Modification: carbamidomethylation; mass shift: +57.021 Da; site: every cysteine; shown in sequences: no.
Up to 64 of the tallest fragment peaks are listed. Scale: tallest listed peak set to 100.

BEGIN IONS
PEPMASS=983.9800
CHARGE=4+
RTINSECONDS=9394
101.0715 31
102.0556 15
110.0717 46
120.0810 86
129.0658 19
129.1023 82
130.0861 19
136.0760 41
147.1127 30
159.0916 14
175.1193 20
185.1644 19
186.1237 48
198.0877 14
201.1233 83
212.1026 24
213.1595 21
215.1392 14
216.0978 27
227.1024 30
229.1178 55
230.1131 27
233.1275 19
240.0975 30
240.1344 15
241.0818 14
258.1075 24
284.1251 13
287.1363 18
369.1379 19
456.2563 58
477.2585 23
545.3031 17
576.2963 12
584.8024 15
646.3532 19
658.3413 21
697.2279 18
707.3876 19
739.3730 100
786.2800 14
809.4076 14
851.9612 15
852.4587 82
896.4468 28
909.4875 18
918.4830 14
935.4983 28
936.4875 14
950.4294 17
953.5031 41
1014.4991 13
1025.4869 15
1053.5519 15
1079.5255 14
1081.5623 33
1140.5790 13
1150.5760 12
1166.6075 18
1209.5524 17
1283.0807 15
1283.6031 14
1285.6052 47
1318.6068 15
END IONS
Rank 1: DLARPGEITQSQAFDFEFTHVEKPYESYTGQNVK isolated at M+1
Chance of being right: 0.90
PTMs: none; Molecular formula: C176H259N45O58; Intensity explained: 67%; Cleavages seen: 15 of 33; Protein match: Vacuolar protein sorting-associated protein 26B (VPS26B, Q4G0F5); Protein's organism: Homo sapiens
Labelled peaks:
mz,ion
101.0715,imm. Q
102.0556,imm. E
110.0717,imm. H
120.0810,imm. F
129.1023,y1-H2O
130.0861,y1-NH3
136.0760,imm. Y
147.1127,y1
198.0877,internal QS-H2O
201.1233,a2
212.1026,internal TQ-H2O
215.1392,internal IT
216.0978,internal QS
229.1178,b2
230.1131,internal TQ
284.1251,internal PGE
287.1363,internal SQA
456.2563,b4
477.2585,b9^2+
545.3031,y5
584.8024,b11^2+
646.3532,y6
739.3730,b7
809.4076,y7
852.4587,b8
896.4468,y8
935.4983,b9-H2O
953.5031,b9
1025.4869,y9
1081.5623,b10
1150.5760,b11-H2O
1285.6052,y11
1318.6068,y22^2+

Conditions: Sample: Homo sapiens. Sample conditions: material: primary fibroblasts; treatment: interleukin 1-beta; extract: cytoplasmic fraction; method: Q Exactive, data-dependent, label-free. Peptides were generated by digestion with trypsin. The fragments were produced by HCD.